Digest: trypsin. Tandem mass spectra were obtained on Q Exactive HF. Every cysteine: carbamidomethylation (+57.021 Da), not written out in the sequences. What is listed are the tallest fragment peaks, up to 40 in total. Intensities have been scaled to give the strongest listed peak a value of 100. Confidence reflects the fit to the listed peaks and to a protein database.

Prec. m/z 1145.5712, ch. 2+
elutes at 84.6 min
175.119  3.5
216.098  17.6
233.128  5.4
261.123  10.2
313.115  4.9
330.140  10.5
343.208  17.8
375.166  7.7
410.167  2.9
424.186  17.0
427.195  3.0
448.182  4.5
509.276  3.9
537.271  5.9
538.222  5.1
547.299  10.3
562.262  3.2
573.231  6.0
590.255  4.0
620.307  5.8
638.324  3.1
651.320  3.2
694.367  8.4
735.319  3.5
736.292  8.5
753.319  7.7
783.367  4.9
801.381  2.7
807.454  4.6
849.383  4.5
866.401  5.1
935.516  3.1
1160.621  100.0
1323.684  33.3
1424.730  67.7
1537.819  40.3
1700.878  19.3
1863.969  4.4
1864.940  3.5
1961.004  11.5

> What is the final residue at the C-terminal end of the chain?
The residue is arginine (R).

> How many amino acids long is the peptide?
Number of residues: 19.

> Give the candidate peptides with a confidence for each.
SQNPYYITYPQQLFGFPAR (confident)

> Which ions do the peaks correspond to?
y1 175.12, b2 216.10, PY-CO internal 233.13, PY internal 261.12, b3-NH3 313.12, b3 330.14, y3 343.21, NPY internal 375.17, b4-NH3 410.17, PYY internal 424.19, b4 427.20, PYYI internal 537.27, y5 547.30, a5 562.26, b5-NH3 573.23, b5 590.26, y6 694.37, b6-NH3 736.29, b6 753.32, PYYITY internal 801.38, y7 807.45, b7-NH3 849.38, b7 866.40, y8 935.52, y10 1160.62, y11 1323.68, y12 1424.73, y13 1537.82, y14 1700.88, y16 1961.00

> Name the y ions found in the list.
y1, y3, y5, y6, y7, y8, y10, y11, y12, y13, y14 and y16.

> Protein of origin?
Uncharacterized protein (A0A7M7PXX6), residues 612 to 630; the same sequence is also encoded elsewhere (other genes: 1).

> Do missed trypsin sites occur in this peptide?
No missed cleavages.